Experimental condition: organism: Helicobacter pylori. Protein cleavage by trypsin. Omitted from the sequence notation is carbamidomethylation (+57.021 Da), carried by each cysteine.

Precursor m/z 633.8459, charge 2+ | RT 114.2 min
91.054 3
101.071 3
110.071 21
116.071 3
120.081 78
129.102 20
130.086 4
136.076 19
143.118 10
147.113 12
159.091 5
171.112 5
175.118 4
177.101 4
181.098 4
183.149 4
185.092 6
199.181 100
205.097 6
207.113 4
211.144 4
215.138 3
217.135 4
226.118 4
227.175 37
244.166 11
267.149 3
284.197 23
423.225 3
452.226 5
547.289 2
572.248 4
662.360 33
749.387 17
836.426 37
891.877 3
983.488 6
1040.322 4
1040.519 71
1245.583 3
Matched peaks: y1 175.118, y3 452.226, y5 662.360, y6 749.387, y7 836.426, y8 983.488, y9 1040.519, b2 227.175, b3 284.197, a2 199.181, int(LG-CO) 143.118, int(LG) 171.112, int(GF-CO) 177.101, int(PL-CO) 183.149, int(SP) 185.092, int(GF) 205.097, int(PL) 211.144, imm F 120.081, imm Y 136.076
Top candidate: LLGFSSPLYNR 70% or LIGFSSPLYNR 25%
I/L variants: identical fragment masses.
Measured neutral mass: 1265.677 Da